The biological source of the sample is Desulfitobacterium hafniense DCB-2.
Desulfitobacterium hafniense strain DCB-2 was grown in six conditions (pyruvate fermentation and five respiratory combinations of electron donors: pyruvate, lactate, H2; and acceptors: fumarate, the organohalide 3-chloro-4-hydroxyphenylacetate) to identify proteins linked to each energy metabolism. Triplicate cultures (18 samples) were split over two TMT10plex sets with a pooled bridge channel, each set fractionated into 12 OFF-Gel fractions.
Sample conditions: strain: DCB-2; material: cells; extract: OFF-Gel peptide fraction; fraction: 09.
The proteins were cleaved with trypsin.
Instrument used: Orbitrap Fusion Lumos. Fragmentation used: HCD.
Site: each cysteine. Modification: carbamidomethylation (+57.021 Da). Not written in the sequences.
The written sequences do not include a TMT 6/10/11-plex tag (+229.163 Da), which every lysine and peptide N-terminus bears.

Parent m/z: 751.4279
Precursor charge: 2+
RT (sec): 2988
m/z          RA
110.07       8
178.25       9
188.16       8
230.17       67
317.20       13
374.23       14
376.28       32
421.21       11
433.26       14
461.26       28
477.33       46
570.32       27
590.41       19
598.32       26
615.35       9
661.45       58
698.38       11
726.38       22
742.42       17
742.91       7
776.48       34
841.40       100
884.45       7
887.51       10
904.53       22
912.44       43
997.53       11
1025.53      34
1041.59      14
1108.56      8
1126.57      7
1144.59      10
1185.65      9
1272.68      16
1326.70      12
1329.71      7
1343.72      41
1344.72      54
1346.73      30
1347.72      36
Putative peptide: SGSHQDAITK (high, 99%)
Mods: only the fixed ones | Formula: C58[13C]8H110N16[15N]2O21 | Monoisotopic mass: 1500.8302 Da | Bonds covered: 9 of 9 | From protein: 2-isopropylmalate synthase (leuA, Q24PE3) | Position in protein: 334-343 | Species: Desulfitobacterium hafniense | Peptide ends: one end was not made by the enzyme | Residues the ladder does not order: none
Peak labels:
- Imm-H, 110.07
- tag ion, 230.17
- b1, 317.20
- b2, 374.23
- y1, 376.28
- b6++, 421.21
- a3, 433.26
- b3, 461.26
- y2, 477.33
- a4, 570.32
- y3, 590.41
- b4, 598.32
- y4, 661.45
- a5, 698.38
- b5, 726.38
- p-H2O++, 742.42
- p-NH3++, 742.91
- y5, 776.48
- b6, 841.40
- a7, 884.45
- y6-NH3, 887.51
- y6, 904.53
- b7, 912.44
- a8, 997.53
- b8, 1025.53
- y7, 1041.59
- b9-H2O, 1108.56
- b9, 1126.57
- y9, 1185.65